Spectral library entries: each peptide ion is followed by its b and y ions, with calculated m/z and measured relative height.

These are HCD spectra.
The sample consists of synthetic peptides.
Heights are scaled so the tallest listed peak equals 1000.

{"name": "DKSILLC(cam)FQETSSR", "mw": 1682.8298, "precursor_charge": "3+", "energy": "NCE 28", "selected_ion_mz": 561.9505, "data": [[175.119, 50, "y1"], [225.619, 10, "y4^2"], [244.129, 80, "b2"], [262.151, 70, "y2"], [279.168, 10, "b5^2"], [331.161, 40, "b3"], [335.710, 50, "b6^2"], [349.183, 190, "y3"], [354.170, 60, "y6^2"], [415.726, 70, "b7^2"], [427.704, 110, "y7^2"], [444.245, 150, "b4"], [450.231, 600, "y4"], [489.260, 20, "b8^2"], [507.719, 250, "y8^2"], [553.289, 10, "b9^2"], [557.329, 380, "b5"], [564.261, 110, "y9^2"], [579.273, 1000, "y5"], [620.803, 40, "y10^2"], [670.413, 480, "b6"], [707.332, 640, "y6"], [830.444, 320, "b7"], [854.400, 530, "y7"], [977.512, 80, "b8"], [1014.431, 190, "y8"], [1105.571, 40, "b9"], [1127.515, 30, "y9"], [1234.614, 10, "b10"]]}

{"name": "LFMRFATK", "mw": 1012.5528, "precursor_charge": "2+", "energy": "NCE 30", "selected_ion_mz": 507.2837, "data": [[147.113, 480, "y1"], [248.160, 320, "y2"], [261.160, 260, "b2"], [319.198, 60, "y3"], [377.207, 60, "y6^2"], [383.707, 30, "b6^2"], [450.742, 440, "y7^2"], [466.266, 50, "y4"], [548.301, 120, "b4"], [622.367, 130, "y5"], [695.370, 80, "b5"], [753.408, 1000, "y6"], [766.407, 460, "b6"], [867.455, 490, "b7"], [900.476, 630, "y7"]]}

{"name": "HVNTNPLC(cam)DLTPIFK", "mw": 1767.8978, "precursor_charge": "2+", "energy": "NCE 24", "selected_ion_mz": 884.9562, "data": [[147.113, 80, "y1"], [237.135, 930, "b2"], [294.181, 310, "y2"], [351.178, 110, "b3"], [452.225, 100, "b4"], [504.318, 910, "y4"], [526.235, 30, "b9^2"], [566.268, 530, "b5"], [582.777, 20, "b10^2"], [602.326, 20, "y10^2"], [605.366, 150, "y5"], [633.301, 140, "b11^2"], [663.321, 20, "b6"], [681.827, 40, "b12^2"], [709.871, 20, "y12^2"], [718.450, 190, "y6"], [738.369, 30, "b13^2"], [766.893, 20, "y13^2"], [776.405, 90, "b7"], [811.903, 30, "b14^2"], [816.427, 110, "y14^2"], [833.477, 100, "y7"], [936.436, 90, "b8"], [993.507, 110, "y8"], [1051.463, 180, "b9"], [1106.591, 40, "y9"], [1164.547, 140, "b10"], [1203.644, 840, "y10"], [1265.594, 590, "b11"], [1317.687, 190, "y11"], [1418.735, 200, "y12"], [1475.731, 220, "b13"], [1532.778, 1000, "y13"], [1622.800, 90, "b14"], [1631.846, 100, "y14"]]}

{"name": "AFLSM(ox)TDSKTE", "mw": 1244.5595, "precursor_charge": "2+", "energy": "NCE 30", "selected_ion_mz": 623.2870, "data": [[148.060, 250, "y1"], [219.113, 1000, "b2"], [249.108, 210, "y2"], [332.197, 210, "b3"], [377.203, 120, "y3"], [414.176, 80, "y7^2"], [419.229, 60, "b4"], [457.692, 120, "y8^2"], [464.235, 200, "y4"], [514.234, 210, "y9^2"], [566.264, 30, "b5"], [579.262, 170, "y5"], [587.768, 60, "y10^2"], [680.310, 310, "y6"], [782.339, 40, "b7"], [827.345, 230, "y7"], [914.377, 780, "y8"], [997.466, 20, "b9"], [1027.461, 310, "y9"], [1098.514, 40, "b10"]]}

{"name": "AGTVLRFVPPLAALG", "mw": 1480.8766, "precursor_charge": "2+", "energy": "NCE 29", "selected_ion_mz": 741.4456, "data": [[189.123, 120, "y2"], [260.160, 30, "y3"], [331.198, 20, "y4"], [422.756, 30, "b8^2"], [471.282, 290, "b9^2"], [519.808, 330, "b10^2"], [541.334, 30, "y6"], [576.350, 300, "b11^2"], [598.367, 70, "b6"], [611.869, 1000, "b12^2"], [638.387, 490, "y7"], [647.388, 580, "b13^2"], [703.930, 60, "b14^2"], [745.436, 30, "b7"], [844.504, 900, "b8"], [941.557, 30, "b9"], [1151.693, 80, "b11"], [1222.731, 90, "b12"], [1293.768, 170, "b13"]]}

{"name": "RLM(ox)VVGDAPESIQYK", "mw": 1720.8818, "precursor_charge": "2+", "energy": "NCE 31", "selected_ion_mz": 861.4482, "data": [[147.113, 270, "y1"], [310.176, 780, "y2"], [429.729, 40, "b8^2"], [438.235, 360, "y3"], [478.255, 90, "b9^2"], [516.296, 40, "b4"], [542.776, 110, "b10^2"], [551.319, 80, "y4"], [586.292, 160, "b11^2"], [615.365, 130, "b5"], [638.351, 260, "y5"], [706.864, 30, "b13^2"], [787.413, 700, "b7"], [858.450, 1000, "b8"], [864.446, 220, "y7"], [935.483, 390, "y8"], [1084.546, 230, "b10"], [1171.578, 360, "b11"], [1284.662, 380, "b12"], [1412.720, 320, "b13"], [1575.784, 60, "b14"]]}

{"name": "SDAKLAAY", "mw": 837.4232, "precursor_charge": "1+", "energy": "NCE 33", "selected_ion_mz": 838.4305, "data": [[182.081, 50, "y1"], [203.066, 170, "b2"], [253.118, 70, "y2"], [274.103, 250, "b3"], [402.198, 300, "b4"], [515.282, 1000, "b5"], [565.334, 90, "y5"], [586.320, 610, "b6"], [636.372, 100, "y6"], [657.357, 300, "b7"]]}

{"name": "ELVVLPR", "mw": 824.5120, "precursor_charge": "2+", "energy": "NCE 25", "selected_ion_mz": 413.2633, "data": [[175.119, 50, "y1"], [242.666, 30, "y4^2"], [243.134, 260, "b2"], [272.172, 340, "y2"], [292.200, 80, "y5^2"], [342.202, 50, "b3"], [385.256, 770, "y3"], [484.324, 1000, "y4"], [583.393, 670, "y5"], [696.477, 10, "y6"]]}

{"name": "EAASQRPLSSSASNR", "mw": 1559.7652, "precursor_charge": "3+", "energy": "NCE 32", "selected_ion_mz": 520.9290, "data": [[175.119, 120, "y1"], [201.087, 130, "b2"], [267.635, 20, "y5^2"], [289.162, 40, "y2"], [376.194, 270, "y3"], [447.231, 290, "y4"], [459.736, 20, "y9^2"], [534.263, 440, "y5"], [537.786, 410, "y10^2"], [601.815, 440, "y11^2"], [621.295, 270, "y6"], [645.331, 910, "y12^2"], [680.850, 1000, "y13^2"], [708.327, 290, "y7"], [716.369, 180, "y14^2"], [821.411, 40, "y8"], [918.464, 170, "y9"]]}

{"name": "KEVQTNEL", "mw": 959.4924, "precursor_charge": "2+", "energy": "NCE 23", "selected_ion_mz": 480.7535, "data": [[132.102, 520, "y1"], [258.145, 40, "b2"], [261.145, 110, "y2"], [293.663, 20, "b5^2"], [350.685, 50, "b6^2"], [357.213, 280, "b3"], [375.187, 60, "y3"], [415.206, 470, "b7^2"], [476.235, 140, "y4"], [485.272, 310, "b4"], [586.320, 170, "b5"], [604.294, 70, "y5"], [700.362, 370, "b6"], [703.362, 20, "y6"], [829.405, 1000, "b7"]]}

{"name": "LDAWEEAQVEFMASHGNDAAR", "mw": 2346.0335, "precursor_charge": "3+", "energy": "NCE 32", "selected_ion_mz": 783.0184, "data": [[175.119, 352, "y1"], [229.118, 1000, "b2"], [300.155, 556, "b3"], [317.193, 185, "y3"], [414.191, 74, "y8^2"], [449.710, 130, "y9^2"], [486.235, 167, "b4"], [603.284, 629, "y6"], [615.277, 148, "b5"], [653.286, 463, "y12^2"], [702.820, 463, "y13^2"], [740.343, 537, "y7"], [766.849, 278, "y14^2"], [802.368, 833, "y15^2"], [827.375, 556, "y8"], [866.889, 481, "y16^2"], [898.413, 741, "y9"], [931.410, 944, "y17^2"], [1024.450, 130, "y18^2"], [1029.453, 778, "y10"], [1059.969, 111, "y19^2"], [1176.521, 629, "y11"], [1305.564, 704, "y12"], [1404.632, 185, "y13"]]}

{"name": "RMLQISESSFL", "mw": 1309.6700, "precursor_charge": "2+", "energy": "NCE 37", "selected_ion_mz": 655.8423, "data": [[132.102, 477, "y1"], [279.170, 523, "y2"], [288.149, 93, "b2"], [365.207, 140, "b6^2"], [401.233, 221, "b3"], [529.292, 1000, "b4"], [642.376, 779, "b5"], [729.408, 395, "b6"], [858.450, 628, "b7"], [945.482, 256, "b8"], [1032.514, 732, "b9"], [1179.583, 163, "b10"]]}

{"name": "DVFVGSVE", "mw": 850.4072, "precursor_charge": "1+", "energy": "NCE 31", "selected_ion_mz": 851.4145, "data": [[148.060, 40, "y1"], [215.103, 470, "b2"], [334.161, 20, "y3"], [362.171, 1000, "b3"], [461.239, 180, "b4"], [490.251, 140, "y5"], [518.261, 110, "b5"], [605.293, 90, "b6"], [637.319, 20, "y6"]]}

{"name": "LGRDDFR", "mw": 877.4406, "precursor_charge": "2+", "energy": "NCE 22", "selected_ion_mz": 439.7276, "data": [[175.119, 20, "y1"], [322.187, 960, "y2"], [437.214, 30, "y3"], [442.241, 30, "b4"], [557.268, 1000, "b5"], [704.336, 20, "b6"]]}